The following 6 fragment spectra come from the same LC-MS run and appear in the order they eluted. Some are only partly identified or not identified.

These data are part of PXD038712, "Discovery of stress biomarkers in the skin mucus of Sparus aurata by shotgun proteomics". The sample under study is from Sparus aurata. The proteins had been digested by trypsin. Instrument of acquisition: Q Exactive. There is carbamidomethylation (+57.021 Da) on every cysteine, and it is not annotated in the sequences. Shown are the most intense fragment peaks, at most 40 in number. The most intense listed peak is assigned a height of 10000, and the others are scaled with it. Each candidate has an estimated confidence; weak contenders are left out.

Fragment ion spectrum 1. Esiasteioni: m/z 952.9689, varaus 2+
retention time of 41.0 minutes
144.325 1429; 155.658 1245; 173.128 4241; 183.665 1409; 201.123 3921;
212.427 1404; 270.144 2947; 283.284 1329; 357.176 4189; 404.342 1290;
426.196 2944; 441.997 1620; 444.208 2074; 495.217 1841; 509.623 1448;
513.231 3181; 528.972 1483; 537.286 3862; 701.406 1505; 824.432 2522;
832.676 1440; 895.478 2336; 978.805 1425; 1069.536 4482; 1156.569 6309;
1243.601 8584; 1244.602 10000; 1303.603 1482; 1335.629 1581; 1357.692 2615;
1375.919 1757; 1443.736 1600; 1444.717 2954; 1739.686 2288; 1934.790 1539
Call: SLSSSSLSSSSASTVTSTTK
Probability correct: 0.90
Could also be: n/a
Order taken from the database: S1-L2, S6-L7, S13-V15, T16-K20
Annotation:
173.128: a2
201.123: b2
270.144: b3-H2O
357.176: b4-H2O
444.208: b5-H2O
537.286: y5
824.432: y8
895.478: y9
1069.536: y11
1156.569: y12
1243.601: y13
1244.602: y13 13C
1443.736: y15

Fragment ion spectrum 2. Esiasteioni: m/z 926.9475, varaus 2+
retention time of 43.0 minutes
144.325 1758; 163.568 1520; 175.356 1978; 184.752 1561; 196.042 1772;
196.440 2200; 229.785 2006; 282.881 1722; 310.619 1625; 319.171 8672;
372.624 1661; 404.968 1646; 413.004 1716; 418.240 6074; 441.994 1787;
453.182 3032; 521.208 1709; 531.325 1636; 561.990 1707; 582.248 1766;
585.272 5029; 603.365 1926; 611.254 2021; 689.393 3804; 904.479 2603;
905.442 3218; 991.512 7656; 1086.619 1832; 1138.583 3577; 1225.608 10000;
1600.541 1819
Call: AGGGGGGGRSFSSQSAIVGSR isolated at M+1
Probability correct: 0.90
Could also be: n/a
Order taken from the database: A1-R9, S13-Q14, S15-A16, G19-R21
Annotation:
319.171: y3
418.240: y4
453.182: b8-H2O
531.325: y5
689.393: y7
904.479: y9
991.512: y10
1138.583: y11
1225.608: y12

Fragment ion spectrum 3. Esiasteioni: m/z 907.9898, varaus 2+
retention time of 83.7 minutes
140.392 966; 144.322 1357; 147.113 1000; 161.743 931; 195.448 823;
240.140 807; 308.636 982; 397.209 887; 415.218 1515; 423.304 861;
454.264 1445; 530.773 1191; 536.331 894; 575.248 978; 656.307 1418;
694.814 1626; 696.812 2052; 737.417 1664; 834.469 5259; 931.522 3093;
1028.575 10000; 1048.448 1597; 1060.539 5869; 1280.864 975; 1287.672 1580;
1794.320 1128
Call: TLAEICVPPPPPTPTPK
Probability correct: 0.90
Could also be: n/a
Order taken from the database: T1-E4, C6-V7, P11-P16
Annotation:
147.113: y1
397.209: b4-H2O
415.218: b4
737.417: y7
834.469: y8
931.522: y9
1028.575: y10
1060.539: b10-H2O
1287.672: y12

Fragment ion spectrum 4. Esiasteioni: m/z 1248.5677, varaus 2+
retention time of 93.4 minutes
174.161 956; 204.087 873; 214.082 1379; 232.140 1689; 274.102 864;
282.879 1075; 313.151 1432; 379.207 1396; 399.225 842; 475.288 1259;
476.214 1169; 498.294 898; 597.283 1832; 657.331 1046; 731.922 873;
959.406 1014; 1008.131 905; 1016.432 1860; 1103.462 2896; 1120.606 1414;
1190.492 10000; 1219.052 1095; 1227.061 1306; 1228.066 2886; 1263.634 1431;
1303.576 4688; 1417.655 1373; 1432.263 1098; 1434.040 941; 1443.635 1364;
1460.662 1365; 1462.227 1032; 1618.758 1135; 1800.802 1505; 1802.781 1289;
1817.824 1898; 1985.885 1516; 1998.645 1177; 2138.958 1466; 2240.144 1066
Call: SGSVYGGAGGSGVRISSGGSSMSMFGR isolated at M+1
Probability correct: 0.90
Could also be: n/a
Order taken from the database: S1-R14, G19-M22, G26-R27
Annotation:
214.082: b3-H2O
232.140: y2
313.151: b4-H2O
379.207: y3
476.214: b5-H2O
597.283: y5
959.406: y9
1016.432: y10
1103.462: y11
1190.492: y12
1303.576: y13
1985.885: b23

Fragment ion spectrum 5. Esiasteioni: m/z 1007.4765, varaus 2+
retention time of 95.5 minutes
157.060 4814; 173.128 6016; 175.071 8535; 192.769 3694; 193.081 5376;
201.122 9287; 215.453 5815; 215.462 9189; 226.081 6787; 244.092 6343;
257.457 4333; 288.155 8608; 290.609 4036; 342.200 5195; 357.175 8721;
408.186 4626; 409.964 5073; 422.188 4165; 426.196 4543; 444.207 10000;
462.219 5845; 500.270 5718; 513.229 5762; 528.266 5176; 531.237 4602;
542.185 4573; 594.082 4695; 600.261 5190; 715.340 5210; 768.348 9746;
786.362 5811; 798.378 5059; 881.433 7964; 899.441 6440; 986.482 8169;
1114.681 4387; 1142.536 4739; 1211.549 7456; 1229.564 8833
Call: LLDGEGGGSISSSSLSSSSLSS
Probability correct: 0.90
Could also be: n/a
Order taken from the database: L1-D3, G4-E5, G6-S9, S12-L20
Annotation:
175.071: y2-H2O
193.081: y2
226.081: int GEG-H2O
244.092: int GEG
288.155: y3-H2O
342.200: b3
462.219: y5-H2O
500.270: a5
528.266: b5
768.348: b9-H2O
786.362: b9
881.433: b10-H2O
899.441: b10
986.482: b11
1142.536: b13-H2O
1229.564: b14-H2O

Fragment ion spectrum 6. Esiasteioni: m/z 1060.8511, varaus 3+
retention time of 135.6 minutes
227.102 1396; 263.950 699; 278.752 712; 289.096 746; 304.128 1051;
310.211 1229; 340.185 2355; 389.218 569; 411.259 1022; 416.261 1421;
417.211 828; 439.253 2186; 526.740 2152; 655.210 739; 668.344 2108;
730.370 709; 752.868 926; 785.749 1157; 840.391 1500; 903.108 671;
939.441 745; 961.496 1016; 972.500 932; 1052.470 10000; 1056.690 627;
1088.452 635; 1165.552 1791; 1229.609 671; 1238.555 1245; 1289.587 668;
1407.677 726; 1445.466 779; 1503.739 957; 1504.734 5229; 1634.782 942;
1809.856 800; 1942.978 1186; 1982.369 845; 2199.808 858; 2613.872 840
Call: YASICQMN[Deamidated]GLVPIVEPEILPDGDHDLQR
Probability correct: 0.80
Could also be: n/a
Annotation:
227.102: int EP
289.096: int CQ
304.128: b3-H2O
310.211: int LVP
340.185: int PEI
416.261: y3
417.211: b4-H2O
439.253: int PIVE
526.740: y9^2+
668.344: y5
752.868: y13^2+
840.391: y7
1052.470: y9
1165.552: y10
1229.609: y22^2+
1238.555: b11
1407.677: y12
1504.734: y13
1942.978: y17